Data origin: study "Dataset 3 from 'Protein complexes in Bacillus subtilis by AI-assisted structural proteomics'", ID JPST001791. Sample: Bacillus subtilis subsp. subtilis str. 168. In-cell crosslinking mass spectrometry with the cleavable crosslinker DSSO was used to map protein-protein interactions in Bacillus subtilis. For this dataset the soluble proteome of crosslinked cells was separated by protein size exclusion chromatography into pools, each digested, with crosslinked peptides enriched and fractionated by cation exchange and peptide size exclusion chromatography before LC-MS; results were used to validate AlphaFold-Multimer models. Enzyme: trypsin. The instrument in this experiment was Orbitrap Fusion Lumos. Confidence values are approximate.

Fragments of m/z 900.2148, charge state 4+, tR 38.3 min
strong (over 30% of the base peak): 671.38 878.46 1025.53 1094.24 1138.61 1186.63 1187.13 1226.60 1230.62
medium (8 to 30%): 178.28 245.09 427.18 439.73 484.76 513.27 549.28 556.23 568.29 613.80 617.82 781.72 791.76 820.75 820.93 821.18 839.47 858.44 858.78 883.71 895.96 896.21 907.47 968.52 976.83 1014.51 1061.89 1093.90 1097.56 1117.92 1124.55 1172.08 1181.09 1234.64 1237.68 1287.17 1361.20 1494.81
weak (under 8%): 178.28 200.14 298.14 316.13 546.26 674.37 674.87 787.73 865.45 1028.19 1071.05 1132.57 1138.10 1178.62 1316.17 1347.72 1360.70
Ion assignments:
ion	m/z
y_8	878.46
y_8++	439.73
y_9	1025.53
y_9++	513.27
y_10	1138.61
y_11	1237.68
y_21++	1138.10
y_22++	1186.63
b_6	671.38
b_8	839.47
b_9	968.52
b_9++	484.76
b_10	1097.56
b_10++	549.28
b_11	1226.60
b_11++	613.80
b_21++	1124.55
b_22++	1181.09
b_22+++	787.73
b_23++	1230.62
b_23+++	820.75
b_24++	1287.17
b_24+++	858.44
b_25++	1360.70
b_25+++	907.47
b_22-H2O++	1172.08
precursor-NH3++++	895.96
int(PAE)	298.14
int(PAEE)	427.18
int(PDAYV)	546.26
int(PAEEE)	556.23
b_24+++ iso1	858.78
precursor-NH3++++ iso1	896.21
y_22++ iso1	1187.13
b_25++ iso1	1361.20
Candidates:
  RQLTTAPAEEEPSSNEIHIGSLVIFPDAYVVSK (very likely, 90%)
PTMs: none; Calculated mass: 3596.8362 Da; Matched intensity: 72%; Bond coverage: 11 of 32; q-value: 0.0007; Source protein: Transcriptional regulatory protein WalR (walR, P37478); Organism: Bacillus subtilis; Precursor neutral mass: 3596.830 Da